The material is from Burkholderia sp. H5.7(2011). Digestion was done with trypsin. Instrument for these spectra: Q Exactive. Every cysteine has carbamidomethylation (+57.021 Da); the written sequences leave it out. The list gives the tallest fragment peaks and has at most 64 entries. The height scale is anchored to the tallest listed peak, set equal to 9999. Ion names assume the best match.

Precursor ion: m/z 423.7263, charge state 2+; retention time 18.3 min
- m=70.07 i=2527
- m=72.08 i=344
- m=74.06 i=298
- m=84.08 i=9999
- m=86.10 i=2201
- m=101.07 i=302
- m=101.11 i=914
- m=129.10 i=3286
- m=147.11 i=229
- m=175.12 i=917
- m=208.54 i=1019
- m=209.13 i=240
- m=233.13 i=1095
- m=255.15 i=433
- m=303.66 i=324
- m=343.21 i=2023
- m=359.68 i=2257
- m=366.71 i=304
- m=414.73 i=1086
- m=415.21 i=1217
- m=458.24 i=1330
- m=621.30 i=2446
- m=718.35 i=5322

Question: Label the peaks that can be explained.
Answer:
175.12,y1 +R
343.21,y3 +AP
458.24,y4 +D
621.30,y5 +Y
718.35,y6 +P
359.68,y6++
255.15,y2-NH3
209.13,b2-NH3
101.11,a1
415.21,prec-NH3++
70.07,immonium P
84.08,immonium K-NH3

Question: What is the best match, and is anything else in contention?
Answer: KPYDAPR (99%)

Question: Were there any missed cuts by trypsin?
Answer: No.

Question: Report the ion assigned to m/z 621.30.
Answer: The ion y5 gives the peak at m/z 621.30; it corresponds to the last 5 residues (YDAPR), charge 1+.

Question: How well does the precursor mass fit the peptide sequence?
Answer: Referenced to the computed m/z of 423.7271, the error is -1.8 ppm.